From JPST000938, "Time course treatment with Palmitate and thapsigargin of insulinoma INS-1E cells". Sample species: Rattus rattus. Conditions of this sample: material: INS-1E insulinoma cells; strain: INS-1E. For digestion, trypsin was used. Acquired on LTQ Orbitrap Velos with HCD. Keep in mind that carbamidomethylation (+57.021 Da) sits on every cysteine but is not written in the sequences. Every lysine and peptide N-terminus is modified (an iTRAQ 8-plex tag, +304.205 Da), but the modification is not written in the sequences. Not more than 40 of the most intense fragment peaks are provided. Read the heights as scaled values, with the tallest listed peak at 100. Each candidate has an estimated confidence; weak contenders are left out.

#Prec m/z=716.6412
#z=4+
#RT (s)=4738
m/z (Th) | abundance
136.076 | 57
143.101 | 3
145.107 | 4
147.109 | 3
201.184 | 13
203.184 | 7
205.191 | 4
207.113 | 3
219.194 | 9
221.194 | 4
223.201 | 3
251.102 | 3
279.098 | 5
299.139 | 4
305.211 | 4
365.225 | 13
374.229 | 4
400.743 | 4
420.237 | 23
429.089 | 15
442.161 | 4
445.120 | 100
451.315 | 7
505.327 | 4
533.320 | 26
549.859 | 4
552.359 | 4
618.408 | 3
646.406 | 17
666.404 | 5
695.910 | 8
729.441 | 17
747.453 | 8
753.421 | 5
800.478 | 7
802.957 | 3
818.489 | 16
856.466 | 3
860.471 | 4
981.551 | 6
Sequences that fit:
1. DLLTAYYDVDYEKNTK | 99%
Calculated mass: 2862.5419 Da
Precursor error: -2.2 ppm
Matched intensity: 55%
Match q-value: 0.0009
Source protein: Protein disulfide-isomerase A3 (Pdia3, P11598)
Position in protein: 259-274
Order not fixed by the main ion series: Y11-E12
Peak labels:
136.076,immonium Y
251.102,internal YD-CO
279.098,internal YD
305.211,whole tag
420.237,b1
442.161,internal YYD
451.315,y1
505.327,a2
533.320,b2
549.859,y4 2+
552.359,y2
618.408,a3
646.406,b3
666.404,y3
695.910,y6 2+
729.441,b4-H2O
747.453,b4
753.421,y7 2+
800.478,b5-H2O
802.957,y8 2+
818.489,b5
860.471,y9 2+
981.551,b6